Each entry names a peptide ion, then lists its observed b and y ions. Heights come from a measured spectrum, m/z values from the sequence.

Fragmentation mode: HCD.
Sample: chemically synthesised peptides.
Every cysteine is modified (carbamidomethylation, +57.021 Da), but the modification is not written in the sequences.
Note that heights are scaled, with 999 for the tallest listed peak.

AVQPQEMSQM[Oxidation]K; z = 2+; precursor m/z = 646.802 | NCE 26
1122.492: 40 <y(9)>; 994.433: 999 <y(8)>; 897.380: 30 <y(7)>; 784.366: 10 <b(7)>; 769.322: 50 <y(6)>;
640.279: 60 <y(5)>; 561.750: 170 <y(9) 2+>; 509.239: 90 <y(4)>; 497.720: 360 <y(8) 2+>; 449.194: 10 <y(7) 2+>;
422.207: 20 <y(3)>; 299.171: 310 <b(3)>; 294.148: 30 <y(2)>; 171.113: 190 <b(2)>

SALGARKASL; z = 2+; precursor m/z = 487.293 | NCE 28
815.510: 357 <y(8)>; 755.452: 71 <b(8)>; 702.426: 785 <y(7)>; 684.415: 143 <b(7)>; 443.777: 285 <y(9) 2+>;
421.746: 143 <b(9) 2+>; 408.259: 999 <y(8) 2+>; 378.230: 143 <b(8) 2+>; 351.716: 214 <y(7) 2+>; 272.160: 71 <b(3)>;
219.134: 143 <y(2)>; 159.076: 357 <b(2)>

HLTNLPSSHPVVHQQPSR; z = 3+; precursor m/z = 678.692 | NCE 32
1455.745: 140 <y(13)>; 1358.692: 40 <y(12)>; 1271.660: 30 <y(11)>; 1184.628: 60 <y(10)>; 1047.569: 999 <y(9)>;
987.501: 80 <b(9)>; 950.517: 110 <y(8)>; 949.006: 180 <y(17) 2+>; 892.464: 609 <y(16) 2+>; 851.448: 330 <y(7)>;
850.442: 120 <b(8)>; 841.940: 100 <y(15) 2+>; 784.918: 110 <y(14) 2+>; 774.408: 10 <b(14) 2+>; 763.410: 20 <b(7)>;
752.380: 410 <y(6)>; 728.376: 549 <y(13) 2+>; 710.378: 40 <b(13) 2+>; 679.850: 30 <y(12) 2+>; 676.378: 30 <b(6)>;
641.849: 30 <b(12) 2+>; 636.334: 50 <y(11) 2+>; 615.321: 220 <y(5)>; 592.818: 90 <y(10) 2+>; 592.315: 70 <b(11) 2+>;
579.325: 240 <b(5)>; 542.780: 30 <b(10) 2+>; 524.288: 470 <y(9) 2+>; 494.254: 90 <b(9) 2+>; 487.262: 100 <y(4)>;
475.762: 20 <y(8) 2+>; 466.241: 70 <b(4)>; 426.228: 80 <y(7) 2+>; 376.694: 100 <y(6) 2+>; 359.204: 140 <y(3)>;
352.198: 60 <b(3)>; 290.166: 70 <b(5) 2+>; 251.150: 859 <b(2)>; 175.119: 60 <y(1)>

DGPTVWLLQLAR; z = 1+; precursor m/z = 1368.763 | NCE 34
1253.736: 999 <y(11)>; 1196.715: 20 <y(10)>; 1194.652: 10 <b(11)>; 1123.615: 30 <b(10)>; 1010.531: 30 <b(9)>;
998.615: 30 <y(8)>; 899.546: 30 <y(7)>; 882.472: 90 <b(8)>; 769.388: 100 <b(7)>; 713.467: 20 <y(6)>;
656.304: 80 <b(6)>; 600.383: 30 <y(5)>; 487.299: 30 <y(4)>; 470.225: 40 <b(5)>; 371.156: 20 <b(4)>;
359.240: 30 <y(3)>; 246.156: 20 <y(2)>; 175.119: 130 <y(1)>

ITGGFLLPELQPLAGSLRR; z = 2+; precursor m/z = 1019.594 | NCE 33
1336.770: 999 <y(12)>; 1110.674: 200 <y(10)>; 997.590: 400 <y(9)>; 963.052: 400 <y(18) 2+>; 912.528: 200 <y(17) 2+>;
869.532: 400 <y(8)>; 702.419: 200 <b(7)>; 668.888: 599 <y(12) 2+>; 589.334: 799 <b(6)>; 555.841: 200 <y(10) 2+>;
476.250: 799 <b(5)>; 175.119: 400 <y(1)>

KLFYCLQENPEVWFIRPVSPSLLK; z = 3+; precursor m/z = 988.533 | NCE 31
1768.016: 307 <y(15)>; 1521.741: 231 <b(12)>; 1442.852: 615 <y(12)>; 1422.672: 154 <b(11)>; 1361.707: 231 <y(22) 2+>;
1352.701: 231 <b(22) 2+>; 1296.159: 231 <b(21) 2+>; 1288.172: 384 <y(21) 2+>; 1256.772: 307 <y(11)>; 1206.641: 231 <y(20) 2+>;
1204.117: 307 <b(19) 2+>; 1196.577: 615 <b(9)>; 1126.625: 384 <y(19) 2+>; 1109.704: 154 <y(10)>; 1082.534: 384 <b(8)>;
1070.083: 307 <y(18) 2+>; 1006.054: 231 <y(17) 2+>; 953.491: 307 <b(7)>; 941.533: 307 <y(16) 2+>; 884.511: 692 <y(15) 2+>;
840.519: 231 <y(8)>; 825.433: 461 <b(6)>; 771.464: 231 <y(13) 2+>; 712.349: 384 <b(5)>; 644.398: 154 <y(6)>;
557.366: 307 <y(5)>; 552.318: 384 <b(4)>; 389.255: 231 <b(3)>; 260.197: 692 <y(2)>; 242.186: 307 <b(2)>;
147.113: 999 <y(1)>

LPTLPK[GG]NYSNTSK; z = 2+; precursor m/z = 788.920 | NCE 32
1366.696: 110 <y(11)>; 1265.648: 130 <y(10)>; 1152.564: 999 <y(9)>; 1055.512: 90 <y(8)>; 813.374: 150 <y(7)>;
732.378: 190 <y(12) 2+>; 699.331: 80 <y(6)>; 633.328: 130 <y(10) 2+>; 576.786: 519 <y(9) 2+>; 536.267: 70 <y(5)>;
449.235: 40 <y(4)>; 425.276: 80 <b(4)>; 335.193: 50 <y(3)>; 312.192: 370 <b(3)>; 234.145: 60 <y(2)>;
211.144: 120 <b(2)>; 147.113: 50 <y(1)>

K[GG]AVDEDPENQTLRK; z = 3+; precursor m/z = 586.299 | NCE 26
998.443: 30 <b(8)>; 985.543: 30 <y(8)>; 888.490: 20 <y(7)>; 805.892: 10 <b(13) 2+>; 772.347: 310 <b(6)>;
759.447: 80 <y(6)>; 757.876: 120 <y(13) 2+>; 722.357: 340 <y(12) 2+>; 672.823: 160 <y(11) 2+>; 657.320: 30 <b(5)>;
645.404: 40 <y(5)>; 620.776: 10 <b(10) 2+>; 615.310: 70 <y(10) 2+>; 550.788: 40 <y(9) 2+>; 528.278: 40 <b(4)>;
517.346: 70 <y(4)>; 499.725: 10 <b(8) 2+>; 493.275: 999 <y(8) 2+>; 435.204: 30 <b(7) 2+>; 416.298: 20 <y(3)>;
413.251: 110 <b(3)>; 386.677: 20 <b(6) 2+>; 380.227: 80 <y(6) 2+>; 314.182: 100 <b(2)>; 303.214: 20 <y(2)>;
147.113: 20 <y(1)>

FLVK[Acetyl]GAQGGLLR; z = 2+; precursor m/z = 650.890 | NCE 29
1040.621: 350 <y(10)>; 941.553: 589 <y(9)>; 786.451: 20 <b(7)>; 771.447: 999 <y(8)>; 714.426: 130 <y(7)>;
658.392: 20 <b(6)>; 643.389: 130 <y(6)>; 587.355: 10 <b(5)>; 577.356: 40 <y(11) 2+>; 530.334: 80 <b(4)>;
520.814: 340 <y(10) 2+>; 515.330: 140 <y(5)>; 471.280: 260 <y(9) 2+>; 458.309: 30 <y(4)>; 401.287: 10 <y(3)>;
360.228: 90 <b(3)>; 288.203: 30 <y(2)>; 261.160: 519 <b(2)>; 175.119: 40 <y(1)>